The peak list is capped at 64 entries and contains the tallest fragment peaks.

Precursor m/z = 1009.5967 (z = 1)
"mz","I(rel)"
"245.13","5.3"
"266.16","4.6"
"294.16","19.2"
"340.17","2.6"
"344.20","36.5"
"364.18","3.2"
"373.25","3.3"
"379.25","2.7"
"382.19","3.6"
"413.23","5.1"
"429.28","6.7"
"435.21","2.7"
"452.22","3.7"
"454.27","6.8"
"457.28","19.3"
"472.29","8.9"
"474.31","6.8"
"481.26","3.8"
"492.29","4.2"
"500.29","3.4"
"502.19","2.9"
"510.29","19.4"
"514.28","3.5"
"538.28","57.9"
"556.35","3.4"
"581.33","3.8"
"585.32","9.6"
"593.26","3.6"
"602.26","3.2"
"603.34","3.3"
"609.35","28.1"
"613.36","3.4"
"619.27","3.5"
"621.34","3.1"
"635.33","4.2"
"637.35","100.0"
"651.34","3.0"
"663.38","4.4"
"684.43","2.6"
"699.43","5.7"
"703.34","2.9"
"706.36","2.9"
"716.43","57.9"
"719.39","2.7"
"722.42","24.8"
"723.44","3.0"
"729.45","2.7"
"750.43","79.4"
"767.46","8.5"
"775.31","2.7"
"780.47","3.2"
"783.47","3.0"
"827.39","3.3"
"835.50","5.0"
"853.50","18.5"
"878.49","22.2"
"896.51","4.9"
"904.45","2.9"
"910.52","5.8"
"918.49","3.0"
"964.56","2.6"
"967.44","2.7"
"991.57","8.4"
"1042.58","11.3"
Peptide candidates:
1) VGHPFVIQL [firm]
PTMs: none | Elemental formula: C49H76N12O11 | Calculated monoisotopic mass: 1008.5757 Da | Mass error: +13.6 ppm | Matched intensity: 70% | Bonds covered: 7 of 8 | Species: Homo sapiens | Neutral mass: 1008.589 Da | Order taken from the database: P4-F5
Fragment matches:
- internal PF, 245.13
- a3, 266.16
- b3, 294.16
- internal PFV, 344.20
- y3, 373.25
- internal HPF, 382.19
- internal PFVI, 457.28
- internal HPFV, 481.26
- a5, 510.29
- b5, 538.28
- a6, 609.35
- b6, 637.35
- y6, 716.43
- b7, 750.43
- y7, 853.50
- b8, 878.49
- y8, 910.52
- precursor-H2O, 991.57

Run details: Sample origin: Homo sapiens. Enzyme: none (no digestion step). Instrument of acquisition: timsTOF SCP.